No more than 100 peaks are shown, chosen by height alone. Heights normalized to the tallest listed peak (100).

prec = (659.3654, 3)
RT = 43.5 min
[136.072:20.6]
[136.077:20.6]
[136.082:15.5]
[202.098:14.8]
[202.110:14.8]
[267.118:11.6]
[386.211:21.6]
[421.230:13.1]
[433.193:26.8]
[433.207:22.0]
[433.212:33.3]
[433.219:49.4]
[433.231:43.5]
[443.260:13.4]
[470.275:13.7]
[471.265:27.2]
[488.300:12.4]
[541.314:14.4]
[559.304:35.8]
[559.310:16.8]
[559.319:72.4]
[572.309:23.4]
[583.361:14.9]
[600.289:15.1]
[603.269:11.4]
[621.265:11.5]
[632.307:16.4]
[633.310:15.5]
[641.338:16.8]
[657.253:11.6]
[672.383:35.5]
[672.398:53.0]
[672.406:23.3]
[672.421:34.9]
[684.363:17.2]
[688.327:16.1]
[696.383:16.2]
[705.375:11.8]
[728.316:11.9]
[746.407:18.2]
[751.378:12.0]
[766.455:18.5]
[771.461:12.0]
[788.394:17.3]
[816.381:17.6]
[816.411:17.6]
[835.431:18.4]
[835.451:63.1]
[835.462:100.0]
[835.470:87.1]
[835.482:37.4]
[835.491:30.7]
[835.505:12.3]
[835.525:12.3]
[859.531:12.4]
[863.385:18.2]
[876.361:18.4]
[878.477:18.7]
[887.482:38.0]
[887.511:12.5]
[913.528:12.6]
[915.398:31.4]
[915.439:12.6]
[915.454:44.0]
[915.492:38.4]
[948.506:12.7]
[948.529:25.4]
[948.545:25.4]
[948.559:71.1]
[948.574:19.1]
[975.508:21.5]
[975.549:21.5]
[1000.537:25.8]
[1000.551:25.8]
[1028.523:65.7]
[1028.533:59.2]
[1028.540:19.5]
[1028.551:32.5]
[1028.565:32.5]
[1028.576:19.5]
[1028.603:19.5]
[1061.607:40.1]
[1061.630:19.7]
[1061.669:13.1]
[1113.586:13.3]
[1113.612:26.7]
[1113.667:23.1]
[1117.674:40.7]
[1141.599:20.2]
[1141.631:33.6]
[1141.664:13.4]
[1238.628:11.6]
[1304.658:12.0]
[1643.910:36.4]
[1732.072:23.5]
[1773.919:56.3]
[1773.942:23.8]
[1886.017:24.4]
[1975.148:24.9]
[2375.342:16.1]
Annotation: [(136.077, "imm. Y"), (470.275, "y4-H2O"), (471.265, "y4-NH3"), (541.314, "y5-H2O"), (559.319, "y5"), (672.406, "y6"), (688.327, "b6"), (766.455, "y13++"), (788.394, "a7"), (816.381, "b7"), (835.470, "y7"), (878.477, "b15-H2O++"), (887.482, "b15++"), (915.454, "b8"), (948.545, "y8"), (1000.551, "a9"), (1028.540, "b9"), (1061.630, "y9"), (1141.631, "b10"), (1304.658, "b11"), (1773.942, "b15")]
Plausible peptides:
#1 DETVSRQVLIYLARELA | confident
Modifications: none
Explained intensity: 23%
Bond coverage: 9 of 16
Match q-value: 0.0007
From protein: Carboxypeptidase D (CPD, O75976)
Protein positions: 141-157
Species: Homo sapiens
Measured neutral mass: 1975.074 Da
Order not shown by the fragments: D1-V4, S5-R6, A13-E15, L16-A17

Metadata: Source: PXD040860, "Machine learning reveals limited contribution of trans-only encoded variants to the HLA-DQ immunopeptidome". Origin (species): Homo sapiens. Conditions of this sample: run type: fraction series; strain: IHW09013; material: HLA-homozygous B lymphoblastoid cells; medium: RPMI with 15% fetal bovine serum and sodium pyruvate; extract: HLA-DQ-bound peptides (SPVL3 antibody affinity eluate); fraction: RP-HPLC fraction 27. The workflow contained no protease digestion step. Data acquired on TripleTOF 5600.